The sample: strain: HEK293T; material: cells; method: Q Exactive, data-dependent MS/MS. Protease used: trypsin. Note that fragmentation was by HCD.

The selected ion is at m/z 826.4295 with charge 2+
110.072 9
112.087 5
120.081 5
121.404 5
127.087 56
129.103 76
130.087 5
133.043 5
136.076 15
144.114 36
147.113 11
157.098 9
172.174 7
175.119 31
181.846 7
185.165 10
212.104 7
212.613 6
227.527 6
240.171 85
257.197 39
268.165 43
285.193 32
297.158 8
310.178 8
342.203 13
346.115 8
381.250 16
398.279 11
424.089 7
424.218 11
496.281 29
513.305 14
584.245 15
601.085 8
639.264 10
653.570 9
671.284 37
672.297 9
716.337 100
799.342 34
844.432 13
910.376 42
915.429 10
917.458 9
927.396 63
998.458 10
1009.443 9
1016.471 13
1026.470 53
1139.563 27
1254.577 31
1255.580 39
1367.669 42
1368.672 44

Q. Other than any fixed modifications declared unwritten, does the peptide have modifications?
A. Yes, modified as follows: carbamylation on the N-terminus and carbamidomethylation on C10.

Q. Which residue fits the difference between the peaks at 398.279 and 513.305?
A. Subtraction gives 115.026, which matches the residue mass of aspartate (D) (115.027).

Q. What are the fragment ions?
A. y1 +K = 147.113 | y2 +Y = 310.178 | y3 +N = 424.218 | y4 +C(cam) = 584.245 | y5 +S = 671.284 | y6 +Q = 799.342 | y7 +Q = 927.396 | y8 +V = 1026.470 | y9 +L = 1139.563 | y10 +D = 1254.577 | y11 +L = 1367.669 | b2 +(carb)-KL = 285.193 | b3 +L = 398.279 | b4 +D = 513.305 | y1-H2O = 129.103 | y1-NH3 = 130.087 | y7-NH3 = 910.376 | y8-NH3 = 1009.443 | b2-NH3 = 268.165 | b3-NH3 = 381.250 | b4-NH3 = 496.281 | a1 = 144.114 | a2 = 257.197 | internal-LLD = 342.203 | imm. C(cam) = 133.043 | imm. Y = 136.076 | y10 iso1 = 1255.580 | y11 iso1 = 1368.672

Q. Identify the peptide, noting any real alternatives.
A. (carb)-KLLDLVQQSC(cam)NYK (0.99)

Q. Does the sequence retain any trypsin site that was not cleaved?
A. 1 (after K1).